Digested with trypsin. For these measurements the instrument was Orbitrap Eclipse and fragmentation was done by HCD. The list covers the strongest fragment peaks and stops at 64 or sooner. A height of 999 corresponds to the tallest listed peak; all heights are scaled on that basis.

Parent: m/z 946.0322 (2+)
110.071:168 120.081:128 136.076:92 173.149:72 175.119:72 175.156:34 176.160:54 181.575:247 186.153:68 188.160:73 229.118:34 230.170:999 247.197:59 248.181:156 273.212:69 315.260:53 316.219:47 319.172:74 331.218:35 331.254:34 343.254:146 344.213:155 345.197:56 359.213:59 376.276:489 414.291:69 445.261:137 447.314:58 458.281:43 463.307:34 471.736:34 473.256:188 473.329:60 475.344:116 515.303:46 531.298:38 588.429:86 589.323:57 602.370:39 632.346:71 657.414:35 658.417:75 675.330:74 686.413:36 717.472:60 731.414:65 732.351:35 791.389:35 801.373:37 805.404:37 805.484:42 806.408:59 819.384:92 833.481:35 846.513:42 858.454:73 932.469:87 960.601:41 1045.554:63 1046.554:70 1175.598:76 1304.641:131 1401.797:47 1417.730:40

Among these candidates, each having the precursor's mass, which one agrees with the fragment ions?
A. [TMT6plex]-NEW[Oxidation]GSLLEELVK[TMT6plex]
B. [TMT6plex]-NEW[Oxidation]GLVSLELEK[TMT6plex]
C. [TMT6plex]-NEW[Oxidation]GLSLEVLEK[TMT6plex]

A.

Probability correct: 0.90
Identified fragments: 230.170 [tag ion], 376.276 [y(1)+], 473.256 [b(2)+], 344.213 [b(1)+], 445.261 [a(2)+], 475.344 [y(2)+], 819.384 [b(5)+], 932.469 [b(6)+], 588.429 [y(3)+], 675.330 [b(3)+], 1046.554 [b(7)+ iso1], 1045.554 [b(7)+], 717.472 [y(4)+], 316.219 [a(1)+], 846.513 [y(5)+], 801.373 [b(5)-H2O+], 732.351 [b(4)+], 791.389 [a(5)+]